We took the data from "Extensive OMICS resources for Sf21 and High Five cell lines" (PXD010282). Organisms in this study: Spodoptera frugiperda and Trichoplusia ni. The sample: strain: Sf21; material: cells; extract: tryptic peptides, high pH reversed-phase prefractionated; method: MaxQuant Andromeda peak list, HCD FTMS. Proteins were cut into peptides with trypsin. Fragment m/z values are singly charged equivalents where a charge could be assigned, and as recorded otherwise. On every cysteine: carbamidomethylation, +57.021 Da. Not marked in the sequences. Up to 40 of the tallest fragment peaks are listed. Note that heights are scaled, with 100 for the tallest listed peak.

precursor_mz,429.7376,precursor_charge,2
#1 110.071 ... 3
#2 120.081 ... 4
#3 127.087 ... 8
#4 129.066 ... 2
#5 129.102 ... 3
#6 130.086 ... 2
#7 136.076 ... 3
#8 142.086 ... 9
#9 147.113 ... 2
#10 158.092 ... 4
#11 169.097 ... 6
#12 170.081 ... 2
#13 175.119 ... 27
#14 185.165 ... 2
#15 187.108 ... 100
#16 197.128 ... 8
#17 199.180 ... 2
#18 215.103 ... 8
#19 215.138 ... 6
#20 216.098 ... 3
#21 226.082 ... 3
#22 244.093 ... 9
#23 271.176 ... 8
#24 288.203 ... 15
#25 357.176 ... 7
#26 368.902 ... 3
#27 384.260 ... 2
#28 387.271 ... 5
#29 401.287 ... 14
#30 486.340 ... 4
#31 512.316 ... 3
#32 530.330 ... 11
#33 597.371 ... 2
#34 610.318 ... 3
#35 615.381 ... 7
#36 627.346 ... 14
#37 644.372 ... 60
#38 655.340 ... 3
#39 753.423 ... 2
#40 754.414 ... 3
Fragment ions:
y1 +R 175.119
y2 +L 288.203
y3 +L 401.287
y4 +E 530.330
y5 +N 644.372
b2 +DV 215.103
y1-NH3 158.092
y2-NH3 271.176
y3-NH3 384.260
y4-H2O 512.316
y5-NH3 627.346
a2 187.108
int. NE-CO 216.098
int. NE-H2O 226.082
int. NE 244.093
int. NEL 357.176
Peptide: DVNELLR - 0.90; or DVNEILR - 0.10
The sequence fits with Ile and with Leu.
Modified residues: none; Elemental formula: C36H63N11O13; Precursor error: -0.0 ppm; Cleavages seen: 5 of 6; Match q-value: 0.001